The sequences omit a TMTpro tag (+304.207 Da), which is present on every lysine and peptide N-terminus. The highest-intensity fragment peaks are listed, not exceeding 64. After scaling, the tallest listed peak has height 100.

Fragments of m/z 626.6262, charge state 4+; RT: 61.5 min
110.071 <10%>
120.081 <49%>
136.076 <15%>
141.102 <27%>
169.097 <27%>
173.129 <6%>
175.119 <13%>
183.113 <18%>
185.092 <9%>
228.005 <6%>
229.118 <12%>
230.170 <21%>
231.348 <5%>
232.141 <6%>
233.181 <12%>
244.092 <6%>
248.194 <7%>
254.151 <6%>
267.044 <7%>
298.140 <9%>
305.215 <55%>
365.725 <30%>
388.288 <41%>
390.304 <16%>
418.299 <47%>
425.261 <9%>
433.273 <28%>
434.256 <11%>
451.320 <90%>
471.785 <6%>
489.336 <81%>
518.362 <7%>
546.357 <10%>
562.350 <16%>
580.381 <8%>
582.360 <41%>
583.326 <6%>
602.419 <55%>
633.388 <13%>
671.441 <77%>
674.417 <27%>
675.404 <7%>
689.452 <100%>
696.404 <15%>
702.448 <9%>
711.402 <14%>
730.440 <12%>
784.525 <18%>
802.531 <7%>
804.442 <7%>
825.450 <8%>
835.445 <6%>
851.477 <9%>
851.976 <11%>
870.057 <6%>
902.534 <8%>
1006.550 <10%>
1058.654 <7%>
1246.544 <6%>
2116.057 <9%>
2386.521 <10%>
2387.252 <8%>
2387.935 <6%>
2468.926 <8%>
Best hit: LALSIPAEKFENMK
P(correct): 0.99
Runners-up: none in contention
PTMs: only the fixed ones | Chemical formula: C96[13C]21H194N20[15N]6O30S | Monoisotopic mass: 2502.4702 Da | Precursor error: +2.2 ppm | Share of listed intensity explained: 65% | Cleavages seen: 9 of 13 | Protein: Uveal autoantigen with coiled-coil domains and ankyrin repeats (UACA, Q9BZF9) | Precursor neutral mass: 2502.476 Da | Order taken from the database: P6-F10
Fragment annotation: 689.452 b4; 451.320 y1; 489.336 b2; 671.441 b4-18; 305.215 tag ion; 602.419 b3; 120.081 immonium F; 418.299 b1; 582.360 y2; 141.102 internal PA-28; 169.097 internal PA; 784.525 b5-18; 562.350 internal EK; 390.304 a1; 696.404 y3; 633.388 internal AEK; 730.440 internal PAEK; 851.976 y9^2+ isotope; 1006.550 internal PAEKFE; 851.477 y9^2+; 298.140 internal PAE; 580.381 internal KF; 825.450 y4; 802.531 b5; 244.092 internal EN

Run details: Sample organism: Homo sapiens. Recorded for this sample: strain: LNCaP; material: nuclear lysate. Cleavage enzyme: trypsin. Fragmentation by HCD; spectra measured on Orbitrap Exploris 480.